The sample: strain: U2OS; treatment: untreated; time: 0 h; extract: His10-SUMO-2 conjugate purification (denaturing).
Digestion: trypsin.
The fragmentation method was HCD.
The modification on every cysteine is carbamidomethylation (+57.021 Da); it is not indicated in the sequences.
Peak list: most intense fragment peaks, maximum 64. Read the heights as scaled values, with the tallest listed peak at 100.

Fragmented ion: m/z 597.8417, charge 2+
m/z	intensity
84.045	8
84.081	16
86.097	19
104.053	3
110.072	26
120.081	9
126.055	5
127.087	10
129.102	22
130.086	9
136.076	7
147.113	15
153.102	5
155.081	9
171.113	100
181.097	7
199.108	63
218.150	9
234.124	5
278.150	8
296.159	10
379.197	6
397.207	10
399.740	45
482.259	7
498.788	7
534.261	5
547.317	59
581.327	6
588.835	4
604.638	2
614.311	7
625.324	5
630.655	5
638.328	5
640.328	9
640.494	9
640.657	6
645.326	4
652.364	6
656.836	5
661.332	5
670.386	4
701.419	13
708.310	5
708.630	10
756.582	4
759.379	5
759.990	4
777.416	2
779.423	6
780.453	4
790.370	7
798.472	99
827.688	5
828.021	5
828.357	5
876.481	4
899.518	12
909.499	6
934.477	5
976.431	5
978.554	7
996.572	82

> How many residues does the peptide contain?
It contains 12 residues.

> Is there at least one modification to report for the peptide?
No, nothing to report.

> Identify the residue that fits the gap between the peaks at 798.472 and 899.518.
The gap amounts to 101.046; the matching residue is threonine (T) at residue mass 101.048.

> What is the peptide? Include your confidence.
  TPPTPPSSIVAK, 0.99

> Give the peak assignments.
84.081: immonium K-NH3 | 86.097: immonium L/I | 129.102: y1-H2O | 130.086: y1-NH3 | 147.113: y1 | 171.113: a2 | 181.097: b2-H2O | 199.108: b2 | 218.150: y2 | 278.150: b3-H2O | 296.159: b3 | 379.197: b4-H2O | 397.207: b4 | 399.740: y8++ | 482.259: int(PPSSI) | 498.788: y10++ | 547.317: y11++ | 581.327: int(PPSSIV) | 588.835: precursor-H2O++ | 701.419: y7 | 798.472: y8 | 899.518: y9 | 978.554: y10-H2O | 996.572: y10

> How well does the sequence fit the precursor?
+2.7 ppm, based on a calculated m/z of 597.8401.

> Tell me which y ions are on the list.
y1, y2, y7, y8, y9, y10 and y11.

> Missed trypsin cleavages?
Missed cleavages: none.

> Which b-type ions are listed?
b2, b3 and b4.